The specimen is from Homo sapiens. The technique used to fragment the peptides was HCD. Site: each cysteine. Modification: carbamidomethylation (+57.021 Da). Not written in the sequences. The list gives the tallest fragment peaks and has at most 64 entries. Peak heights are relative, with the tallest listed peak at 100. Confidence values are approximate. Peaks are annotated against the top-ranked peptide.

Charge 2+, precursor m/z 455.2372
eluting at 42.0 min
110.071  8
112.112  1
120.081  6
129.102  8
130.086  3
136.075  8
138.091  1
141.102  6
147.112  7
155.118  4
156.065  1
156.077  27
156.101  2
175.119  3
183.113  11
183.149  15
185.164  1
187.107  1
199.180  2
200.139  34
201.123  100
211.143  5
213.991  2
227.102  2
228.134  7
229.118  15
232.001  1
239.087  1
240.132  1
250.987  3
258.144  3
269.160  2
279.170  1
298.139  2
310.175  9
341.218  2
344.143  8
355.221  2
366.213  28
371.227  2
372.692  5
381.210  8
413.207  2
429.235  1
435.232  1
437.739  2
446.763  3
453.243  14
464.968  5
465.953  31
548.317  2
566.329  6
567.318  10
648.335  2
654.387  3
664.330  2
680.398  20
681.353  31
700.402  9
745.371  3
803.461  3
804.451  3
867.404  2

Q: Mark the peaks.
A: 201.12 = a2, 681.35 = y6, 366.21 = y3, 156.08 = y1, 229.12 = b2, 183.15 = internal PI-CO, 453.24 = y4, 344.14 = b3, 110.07 = imm(H), 566.33 = y5, 211.14 = internal PI, 269.16 = y2, 548.32 = y5-H2O, 429.24 = internal IDLS, 435.23 = y4-H2O

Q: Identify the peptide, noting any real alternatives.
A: DIDLSPIH
Confidence: secure, 99%

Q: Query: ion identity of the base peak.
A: The ion a2 gives the peak at m/z 201.123; it corresponds to the first 2 residues (DI), charge 1+, minus CO.

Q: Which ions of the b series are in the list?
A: b2 and b3.

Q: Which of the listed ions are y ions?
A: y1, y2, y3, y4, y5 and y6.